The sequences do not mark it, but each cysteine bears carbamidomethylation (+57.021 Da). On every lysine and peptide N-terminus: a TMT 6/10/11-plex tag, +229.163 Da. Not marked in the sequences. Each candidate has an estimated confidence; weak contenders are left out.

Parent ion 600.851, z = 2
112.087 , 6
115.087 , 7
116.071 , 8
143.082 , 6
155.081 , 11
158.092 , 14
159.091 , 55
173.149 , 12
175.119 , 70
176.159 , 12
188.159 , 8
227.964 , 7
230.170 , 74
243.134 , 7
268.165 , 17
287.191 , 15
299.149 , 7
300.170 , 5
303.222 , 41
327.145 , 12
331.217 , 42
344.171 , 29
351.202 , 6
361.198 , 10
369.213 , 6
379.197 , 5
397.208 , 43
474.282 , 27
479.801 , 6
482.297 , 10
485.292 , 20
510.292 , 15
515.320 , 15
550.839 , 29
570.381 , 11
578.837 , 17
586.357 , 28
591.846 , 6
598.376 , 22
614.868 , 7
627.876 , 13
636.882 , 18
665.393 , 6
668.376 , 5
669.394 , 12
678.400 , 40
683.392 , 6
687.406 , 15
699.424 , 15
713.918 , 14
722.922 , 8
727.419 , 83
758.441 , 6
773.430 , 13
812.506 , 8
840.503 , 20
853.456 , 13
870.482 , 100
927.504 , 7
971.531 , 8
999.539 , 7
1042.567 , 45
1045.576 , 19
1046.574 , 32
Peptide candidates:
#1 TPGLEIWR (99%)
Chemical formula: C53[13C]4H90N13[15N]O14
Backbone bonds with an ion: 7 of 7
Measured neutral mass: 1199.687 Da
Marked peaks:
870.482 → y7
727.419 → b5
230.170 → intact tag
175.119 → y1
159.091 → immonium W
397.208 → int. PGLE
331.217 → b1
303.222 → a1
344.171 → y2-NH3
474.282 → y3
598.376 → b4
840.503 → b6
485.292 → b3
268.165 → int. PGL
699.424 → a5
510.292 → int. PGLEI
158.092 → y1-NH3
773.430 → y6
853.456 → y7-NH3
570.381 → a4
155.081 → int. PG
361.198 → y2
812.506 → a6
243.134 → int. LE
591.846 → precursor-H2O++
112.087 → immonium R-NH3
300.170 → int. IW

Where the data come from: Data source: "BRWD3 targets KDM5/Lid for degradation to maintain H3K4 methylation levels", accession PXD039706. The sample material stems from Drosophila melanogaster. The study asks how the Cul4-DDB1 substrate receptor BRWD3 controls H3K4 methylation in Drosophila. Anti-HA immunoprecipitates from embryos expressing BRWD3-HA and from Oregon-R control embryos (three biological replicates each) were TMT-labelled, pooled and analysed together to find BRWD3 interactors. The sample: material: embryos; time: 18-24 h after egg laying; extract: anti-HA immunoprecipitation; mixed conditions: BRWD3-HA IP and Oregon-R control IP, 3 replicates each. The protein sample was treated with trypsin for digestion. The spectra come from Orbitrap Fusion, and fragmentation was by HCD.